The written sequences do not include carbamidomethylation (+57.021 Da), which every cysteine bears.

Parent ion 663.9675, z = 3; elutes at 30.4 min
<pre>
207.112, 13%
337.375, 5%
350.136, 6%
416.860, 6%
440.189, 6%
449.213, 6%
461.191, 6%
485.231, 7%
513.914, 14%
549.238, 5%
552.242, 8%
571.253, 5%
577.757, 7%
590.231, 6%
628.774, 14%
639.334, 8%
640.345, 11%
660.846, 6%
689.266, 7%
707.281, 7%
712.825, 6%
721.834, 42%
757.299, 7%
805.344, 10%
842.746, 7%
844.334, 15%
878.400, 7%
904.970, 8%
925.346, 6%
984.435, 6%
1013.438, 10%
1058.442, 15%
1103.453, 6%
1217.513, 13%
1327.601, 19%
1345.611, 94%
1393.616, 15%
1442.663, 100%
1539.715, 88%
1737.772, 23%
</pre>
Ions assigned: 639.334 is y5, 1345.611 is y11, 1442.663 is y12 +P, 721.834 is y12++, 1539.715 is y13 +P, 878.400 is y15++ +DT, 350.136 is b3 +SFD, 1327.601 is y11-H2O, 712.825 is y12-H2O++, 1737.772 is y15-H2O, 207.112 is a2, 461.191 is int HDHA, 707.281 is int PPMEHD
Leading candidate: SFDTPPPPMEHDHAFHK, 0.90
Modifications: none | Chemical formula: C90H124N24O26S | Monoisotopic mass: 1988.8839 Da | Precursor mass error: -1.6 ppm | Explained intensity: 64% | Bond coverage: 6 of 16 | Observed mass: 1988.881 Da

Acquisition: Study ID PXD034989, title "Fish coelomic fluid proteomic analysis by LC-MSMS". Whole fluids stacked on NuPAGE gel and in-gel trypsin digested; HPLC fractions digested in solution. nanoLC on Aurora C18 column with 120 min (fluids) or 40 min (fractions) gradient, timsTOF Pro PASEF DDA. Protease for the digest: trypsin. Which instrument? timsTOF Pro.